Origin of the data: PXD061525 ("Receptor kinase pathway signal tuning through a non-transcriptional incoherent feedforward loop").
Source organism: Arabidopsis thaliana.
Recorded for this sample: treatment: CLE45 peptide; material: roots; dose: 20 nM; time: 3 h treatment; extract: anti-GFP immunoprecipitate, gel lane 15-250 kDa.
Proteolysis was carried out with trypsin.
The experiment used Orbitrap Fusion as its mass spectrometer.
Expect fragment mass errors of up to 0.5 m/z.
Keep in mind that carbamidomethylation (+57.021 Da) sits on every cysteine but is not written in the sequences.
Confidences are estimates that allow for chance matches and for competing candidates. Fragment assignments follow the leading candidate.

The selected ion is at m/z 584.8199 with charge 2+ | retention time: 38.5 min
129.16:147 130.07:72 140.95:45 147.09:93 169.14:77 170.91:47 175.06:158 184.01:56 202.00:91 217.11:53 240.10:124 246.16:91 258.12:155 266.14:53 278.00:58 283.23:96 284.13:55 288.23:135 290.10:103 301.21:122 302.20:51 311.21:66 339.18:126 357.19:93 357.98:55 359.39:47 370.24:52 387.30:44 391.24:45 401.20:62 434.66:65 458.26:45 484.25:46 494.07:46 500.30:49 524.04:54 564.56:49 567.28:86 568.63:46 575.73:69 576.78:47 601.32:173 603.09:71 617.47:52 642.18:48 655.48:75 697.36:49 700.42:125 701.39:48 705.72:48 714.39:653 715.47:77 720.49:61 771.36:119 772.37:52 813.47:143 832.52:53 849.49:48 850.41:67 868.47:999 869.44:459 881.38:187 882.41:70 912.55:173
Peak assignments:
175.06 → y1+ +R
290.10 → y2+ +D
387.30 → y3+ +P
500.30 → y4+ +L
601.32 → y5+ +T
700.42 → y6+ +V
771.36 → y7+ +A
868.47 → y8+ +P
484.25 → y9++ +V
202.00 → b2+ +NS
301.21 → b3+ +V
850.41 → y8-H2O+
184.01 → b2-H2O+
283.23 → b3-H2O+
701.39 → y6+ isotope
772.37 → y7+ isotope
869.44 → y8+ isotope
First choice: NSVPAVTLPDR [99%]
PTMs: none
Molecular formula: C50H85N15O17
Share of listed intensity explained: 41%
Observed mass: 1167.625 Da
Order not fixed by the main ion series: N1-S2